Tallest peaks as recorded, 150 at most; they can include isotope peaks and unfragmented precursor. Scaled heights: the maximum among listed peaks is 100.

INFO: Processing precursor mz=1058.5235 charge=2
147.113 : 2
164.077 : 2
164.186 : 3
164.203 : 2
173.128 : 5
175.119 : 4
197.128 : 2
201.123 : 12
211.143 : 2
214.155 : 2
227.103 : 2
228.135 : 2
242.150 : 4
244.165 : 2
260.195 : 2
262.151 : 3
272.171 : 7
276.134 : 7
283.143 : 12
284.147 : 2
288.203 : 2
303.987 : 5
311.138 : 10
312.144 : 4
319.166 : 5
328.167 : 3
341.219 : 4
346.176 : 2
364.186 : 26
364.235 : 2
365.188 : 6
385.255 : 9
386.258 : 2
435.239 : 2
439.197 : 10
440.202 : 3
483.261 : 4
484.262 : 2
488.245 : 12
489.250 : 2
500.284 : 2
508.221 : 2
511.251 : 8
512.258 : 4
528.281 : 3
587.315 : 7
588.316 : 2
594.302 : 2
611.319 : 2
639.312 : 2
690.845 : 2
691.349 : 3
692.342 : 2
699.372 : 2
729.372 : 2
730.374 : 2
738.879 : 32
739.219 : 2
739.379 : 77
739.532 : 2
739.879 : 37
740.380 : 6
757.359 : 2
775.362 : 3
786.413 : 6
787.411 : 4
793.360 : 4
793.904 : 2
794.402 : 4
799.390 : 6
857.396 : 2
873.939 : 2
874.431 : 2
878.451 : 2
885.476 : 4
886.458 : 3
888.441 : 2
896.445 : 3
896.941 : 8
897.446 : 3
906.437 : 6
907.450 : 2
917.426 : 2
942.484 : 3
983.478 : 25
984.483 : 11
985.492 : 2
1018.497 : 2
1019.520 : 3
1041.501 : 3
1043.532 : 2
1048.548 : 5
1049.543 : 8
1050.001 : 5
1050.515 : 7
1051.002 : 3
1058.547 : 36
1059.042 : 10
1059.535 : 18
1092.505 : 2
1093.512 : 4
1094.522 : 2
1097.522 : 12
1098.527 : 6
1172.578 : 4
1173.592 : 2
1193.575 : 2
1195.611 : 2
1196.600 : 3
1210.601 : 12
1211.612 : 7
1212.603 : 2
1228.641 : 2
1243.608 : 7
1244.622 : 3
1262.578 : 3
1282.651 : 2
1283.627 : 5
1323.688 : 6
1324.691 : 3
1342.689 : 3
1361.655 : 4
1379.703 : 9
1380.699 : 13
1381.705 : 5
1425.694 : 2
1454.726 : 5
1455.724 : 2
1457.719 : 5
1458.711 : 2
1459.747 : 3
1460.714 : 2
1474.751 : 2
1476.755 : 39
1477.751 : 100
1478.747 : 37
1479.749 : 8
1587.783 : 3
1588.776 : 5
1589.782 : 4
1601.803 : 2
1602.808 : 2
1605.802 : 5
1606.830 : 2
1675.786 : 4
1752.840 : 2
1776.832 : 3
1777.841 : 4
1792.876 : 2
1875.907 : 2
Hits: {"AGLSDAFMILNPSPDVPESR": "firm, 99%"}
Share of listed intensity explained: 16%
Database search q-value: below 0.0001
Observed mass: 2115.032 Da
Identified fragments:
175.119: y1
214.155: a3
242.150: b3
262.151: y2
488.245: y4
489.250: y4+i
587.315: y5
588.316: y5+i
793.360: b8
799.390: y7
906.437: b9
983.478: y9
984.483: y9+i
985.492: y9+2i
1019.520: b10
1050.001: p-NH3^2
1097.522: y10
1098.527: y10+i
1193.575: y11-NH3
1210.601: y11
1211.612: y11+i
1323.688: y12
1324.691: y12+i
1454.726: y13
1455.724: y13+i
1601.803: y14
1602.808: y14+i
Likely interfering peptide: SIYFQPPSFYVSAQDLPR (2+), giving b2 201.123, y2 272.171, b3 364.186, y3 385.255, y4 500.284, b4 511.251, b5 639.312, y7 786.413, y8 885.476, y10 1195.611, y13 1476.755

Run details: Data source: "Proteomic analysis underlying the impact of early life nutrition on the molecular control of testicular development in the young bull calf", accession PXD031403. The sample originates from Bos taurus. Sample conditions: material: testes parenchyma. Protease: trypsin. Mass spectrometer: Q Exactive. Fragmentation method: HCD.